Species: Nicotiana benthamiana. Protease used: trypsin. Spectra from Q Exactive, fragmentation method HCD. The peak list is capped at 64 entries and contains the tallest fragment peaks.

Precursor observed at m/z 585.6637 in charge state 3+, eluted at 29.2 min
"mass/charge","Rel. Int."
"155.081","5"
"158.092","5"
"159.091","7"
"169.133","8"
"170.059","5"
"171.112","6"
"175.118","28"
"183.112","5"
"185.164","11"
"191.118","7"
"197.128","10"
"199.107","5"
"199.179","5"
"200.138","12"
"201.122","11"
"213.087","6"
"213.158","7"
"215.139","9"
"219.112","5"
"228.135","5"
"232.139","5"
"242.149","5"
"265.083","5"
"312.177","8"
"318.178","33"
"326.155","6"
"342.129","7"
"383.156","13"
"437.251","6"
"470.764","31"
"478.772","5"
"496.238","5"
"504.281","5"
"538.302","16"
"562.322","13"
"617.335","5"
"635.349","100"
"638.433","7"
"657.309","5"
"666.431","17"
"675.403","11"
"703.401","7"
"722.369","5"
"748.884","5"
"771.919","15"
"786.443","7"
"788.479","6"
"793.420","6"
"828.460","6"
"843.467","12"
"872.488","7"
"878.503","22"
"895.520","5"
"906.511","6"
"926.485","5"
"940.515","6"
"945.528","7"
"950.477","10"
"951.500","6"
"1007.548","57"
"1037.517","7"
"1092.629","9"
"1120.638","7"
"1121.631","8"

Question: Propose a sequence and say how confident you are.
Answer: VLTRPVPDELPTVYR
Match confidence: near certain

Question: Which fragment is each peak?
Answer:
158.092 y1-NH3+
169.133 internal PV-CO
171.112 internal PT-CO
175.118 y1+
183.112 internal TV-H2O
185.164 a2+
197.128 internal PV
199.107 internal PT
201.122 internal TV
213.087 internal PD
213.158 b2+
215.139 internal LT
318.178 y5++
342.129 internal PDE
437.251 y3+
504.281 b9++
538.302 y4+
617.335 y5-H2O+
635.349 y5+
638.433 a6+
666.431 b6+
771.919 y13++
828.460 y14++
878.503 b8+
1007.548 b9+
1120.638 b10+

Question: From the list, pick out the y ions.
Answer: y1, y3, y4, y5, y13 and y14.

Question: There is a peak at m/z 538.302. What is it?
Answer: The ion observed at m/z 538.302 is y4+. It represents the last 4 residues (TVYR), charge 1+.

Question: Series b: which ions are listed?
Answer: b2, b6, b8, b9 and b10.